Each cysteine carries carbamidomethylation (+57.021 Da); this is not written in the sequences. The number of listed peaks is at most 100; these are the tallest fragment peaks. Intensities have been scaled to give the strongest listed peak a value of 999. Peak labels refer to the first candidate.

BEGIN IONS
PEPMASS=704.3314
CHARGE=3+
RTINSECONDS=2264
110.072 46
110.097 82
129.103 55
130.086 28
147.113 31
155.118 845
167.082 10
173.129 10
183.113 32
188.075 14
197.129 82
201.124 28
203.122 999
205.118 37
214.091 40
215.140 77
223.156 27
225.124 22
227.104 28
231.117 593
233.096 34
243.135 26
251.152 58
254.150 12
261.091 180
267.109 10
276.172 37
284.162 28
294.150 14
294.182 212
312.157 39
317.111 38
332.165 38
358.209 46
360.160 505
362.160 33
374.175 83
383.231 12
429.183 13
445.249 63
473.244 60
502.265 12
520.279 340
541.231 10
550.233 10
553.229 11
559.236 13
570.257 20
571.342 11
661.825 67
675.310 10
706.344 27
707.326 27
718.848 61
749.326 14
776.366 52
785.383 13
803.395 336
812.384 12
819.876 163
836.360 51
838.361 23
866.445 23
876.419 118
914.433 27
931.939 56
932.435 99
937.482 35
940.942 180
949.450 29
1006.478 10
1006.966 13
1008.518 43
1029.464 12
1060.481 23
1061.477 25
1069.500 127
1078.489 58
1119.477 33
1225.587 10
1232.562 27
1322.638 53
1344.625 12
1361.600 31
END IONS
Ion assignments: 203.12 is a2, 231.12 is b2, 360.16 is b3, 520.28 is y4, 803.40 is y7, 294.18 is y2, 261.09 is int ME, 940.94 is y17^2+, 819.88 is y15^2+, 1069.50 is y9, 876.42 is y16^2+, 932.44 is y8, 374.18 is int MEI, 215.14 is int EI-CO, 661.83 is y12^2+, 445.25 is a4, 718.85 is y13^2+, 473.24 is b4, 931.94 is y17-H2O^2+, 129.10 is y1-H2O, 1322.64 is y12, 776.37 is y14^2+, 110.07 is Imm-H, 317.11 is int SDN, 332.17 is a3, 276.17 is y2-H2O, 233.10 is int ME-CO, 183.11 is int IS-H2O, 147.11 is y1, 227.10 is int EP, 201.12 is int IS, 130.09 is y1-NH3, 706.34 is y6, 914.43 is y8-H2O, 243.14 is int EI, 225.12 is int EI-H2O, 785.38 is y7-H2O, 502.27 is y4-H2O, 254.15 is int PGV, 173.13 is int IS-CO, 267.11 is int HE, 1225.59 is y11, 675.31 is b6
Best candidate: VMEISDNPGVHEPGEPEFK - very strong, 99%
Formula: C92H139N23O32S; Error: +2.2 ppm; Matched intensity: 72%; Backbone bonds with an ion: 14 of 18; From protein: Carboxypeptidase D (CPD, O75976); Measured neutral mass: 2109.972 Da

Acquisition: Species sampled: Homo sapiens. Frag. method: HCD.